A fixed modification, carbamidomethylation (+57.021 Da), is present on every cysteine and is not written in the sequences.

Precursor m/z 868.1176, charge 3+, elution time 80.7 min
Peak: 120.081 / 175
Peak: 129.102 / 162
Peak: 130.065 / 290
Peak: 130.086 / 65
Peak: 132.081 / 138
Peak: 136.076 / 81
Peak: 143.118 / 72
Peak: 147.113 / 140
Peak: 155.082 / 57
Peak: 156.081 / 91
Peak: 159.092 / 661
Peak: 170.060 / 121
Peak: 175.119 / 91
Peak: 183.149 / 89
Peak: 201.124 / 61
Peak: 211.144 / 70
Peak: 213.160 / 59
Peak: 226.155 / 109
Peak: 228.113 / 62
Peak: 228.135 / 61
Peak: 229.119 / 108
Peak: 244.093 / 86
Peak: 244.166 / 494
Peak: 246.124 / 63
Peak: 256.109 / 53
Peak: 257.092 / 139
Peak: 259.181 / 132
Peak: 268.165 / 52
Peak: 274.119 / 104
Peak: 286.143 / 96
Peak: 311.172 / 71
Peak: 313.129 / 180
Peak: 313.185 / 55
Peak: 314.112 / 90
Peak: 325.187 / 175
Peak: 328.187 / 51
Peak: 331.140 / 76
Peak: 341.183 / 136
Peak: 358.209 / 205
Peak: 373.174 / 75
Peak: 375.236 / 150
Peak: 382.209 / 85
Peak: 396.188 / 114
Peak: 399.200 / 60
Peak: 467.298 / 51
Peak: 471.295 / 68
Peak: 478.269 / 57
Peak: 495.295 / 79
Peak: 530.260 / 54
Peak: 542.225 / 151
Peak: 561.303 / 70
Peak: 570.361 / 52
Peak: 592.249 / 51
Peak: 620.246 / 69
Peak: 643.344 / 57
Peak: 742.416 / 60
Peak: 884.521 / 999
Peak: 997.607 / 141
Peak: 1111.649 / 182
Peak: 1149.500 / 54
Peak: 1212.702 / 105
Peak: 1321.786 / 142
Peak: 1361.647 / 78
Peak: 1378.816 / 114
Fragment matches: {"imm(F)": 120.081, "y1-H2O": 129.102, "y1-NH3": 130.086, "imm(Y)": 136.076, "y1": 147.113, "imm(W)": 159.092, "y2-H2O": 226.155, "y2": 244.166, "a2": 246.124, "b2-H2O": 256.109, "b2": 274.119, "b3-H2O": 313.129, "int INP": 325.187, "int DLV": 328.187, "b3": 331.140, "y3-NH3": 341.183, "y3": 358.209, "int SGID": 373.174, "y4": 471.295, "int PDLGF": 530.260, "y5": 570.361, "int PDLGFI": 643.344, "y11": 1212.702}
Likeliest peptide: WSGIDLVFGYDHPDLGFIVINPK
Posterior probability: 90%
Formula: C125H180N28O33
Monoisotopic mass: 2601.3268 Da
Precursor error: +1.6 ppm
Share of listed intensity explained: 41%
Backbone bonds with an ion: 8 of 22
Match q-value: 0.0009
Taxon: Treponema denticola
Residues whose order the peaks leave open: W1-S2, I4-H12, P13-I18

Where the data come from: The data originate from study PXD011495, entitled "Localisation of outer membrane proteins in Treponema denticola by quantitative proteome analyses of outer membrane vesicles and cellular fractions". Taxonomy: Treponema denticola ATCC 35405. Sample conditions: strain: ATCC 35405. Protease for the digest: trypsin. Which instrument and fragmentation? Q Exactive and HCD.